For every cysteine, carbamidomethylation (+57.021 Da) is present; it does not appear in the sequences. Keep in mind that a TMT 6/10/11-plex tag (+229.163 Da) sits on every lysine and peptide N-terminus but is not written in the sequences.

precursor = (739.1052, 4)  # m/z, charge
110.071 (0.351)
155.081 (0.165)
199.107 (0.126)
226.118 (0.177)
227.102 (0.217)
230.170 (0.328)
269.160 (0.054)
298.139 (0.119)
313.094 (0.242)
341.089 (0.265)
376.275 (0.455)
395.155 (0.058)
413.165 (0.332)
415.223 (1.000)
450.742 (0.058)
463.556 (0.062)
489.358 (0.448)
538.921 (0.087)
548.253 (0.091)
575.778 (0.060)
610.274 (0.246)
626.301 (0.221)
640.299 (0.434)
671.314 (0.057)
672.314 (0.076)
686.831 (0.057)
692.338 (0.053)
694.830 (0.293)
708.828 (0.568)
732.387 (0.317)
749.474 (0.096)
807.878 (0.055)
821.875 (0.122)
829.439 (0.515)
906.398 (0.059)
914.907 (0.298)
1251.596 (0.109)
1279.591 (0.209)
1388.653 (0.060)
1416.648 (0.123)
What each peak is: y1 +K at 376.28; y2 +L at 489.36; y3 +Y(ph) at 732.39; y4 +P at 829.44; y4++ at 415.22; y5++ +A at 450.74; b7++ at 575.78; b8 +E at 1279.59; b8++ at 640.30; b9 +H at 1416.65; b9++ at 708.83; b11++ +PE at 821.88; b11+++ at 548.25; b13++ +AD at 914.91; b13+++ at 610.27; b3-NH3 at 692.34; b13-NH3++ at 906.40; a8 at 1251.60; a9 at 1388.65; int(PG) at 155.08; int(PE-CO) at 199.11; int(PGA) at 226.12; int(PE) at 227.10; int(PEA) at 298.14; int(PY(ph)-CO) at 313.09; int(PY(ph)) at 341.09; int(PEAD) at 413.17; imm H at 110.07; tag ion at 230.17
Best hit: YCRPESQEHPEADPGAAPY(ph)LK (firm)
Formula: C121[13C]8H196N31[15N]2O42PS
Theoretical neutral mass: 2952.3883 Da
Precursor mass error: +1.1 ppm
Matched intensity: 87%
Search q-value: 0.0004
Organism: Homo sapiens
Observed mass: 2952.392 Da
Order not shown by the fragments: Y1-Q7, P10-E11, A12-D13, P14-A16

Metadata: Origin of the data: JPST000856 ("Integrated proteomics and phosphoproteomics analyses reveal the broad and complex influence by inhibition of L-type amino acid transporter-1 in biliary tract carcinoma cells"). Taxon: Homo sapiens. Sample conditions: strain: KKU-213; material: biliary tract cancer cells; extract: IMAC phosphopeptide enrichment. The protease here was trypsin. Analysis was carried out on Q Exactive.